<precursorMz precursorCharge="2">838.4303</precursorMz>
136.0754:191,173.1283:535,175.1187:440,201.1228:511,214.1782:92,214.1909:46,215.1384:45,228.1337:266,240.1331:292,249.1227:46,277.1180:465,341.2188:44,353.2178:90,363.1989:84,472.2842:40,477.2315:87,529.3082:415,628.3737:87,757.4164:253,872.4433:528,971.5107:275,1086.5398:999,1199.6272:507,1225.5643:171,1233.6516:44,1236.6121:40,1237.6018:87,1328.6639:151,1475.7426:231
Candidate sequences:
1. TVFEIDVDEVGPSLR - 99%
PTMs: none | Monoisotopic mass: 1674.8465 Da | Bond coverage: 11 of 14 | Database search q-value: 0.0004 | Measured neutral mass: 1674.846 Da
Peak identities:
136.0754:191 "?",173.1283:535 "a(2)",175.1187:440 "y(1)",201.1228:511 "b(2)",214.1782:92 "?",214.1909:46 "?",215.1384:45 "?",228.1337:266 "?",240.1331:292 "?",249.1227:46 "int FE-CO",277.1180:465 "int FE",341.2188:44 "?",353.2178:90 "?",363.1989:84 "?",472.2842:40 "y(4)",477.2315:87 "b(4)",529.3082:415 "y(5)",628.3737:87 "y(6)",757.4164:253 "y(7)",872.4433:528 "y(8)",971.5107:275 "y(9)",1086.5398:999 "y(10)",1199.6272:507 "y(11)",1225.5643:171 "?",1233.6516:44 "?",1236.6121:40 "?",1237.6018:87 "?",1328.6639:151 "y(12)",1475.7426:231 "y(13)"

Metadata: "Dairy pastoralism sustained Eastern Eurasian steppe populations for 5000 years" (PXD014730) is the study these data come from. Experimental condition: organism: Homo sapiens (ancient); material: dental calculus; extract: demineralized, SP3 protein extraction. Peptides were produced with trypsin as the protease. Which instrument? Q Exactive.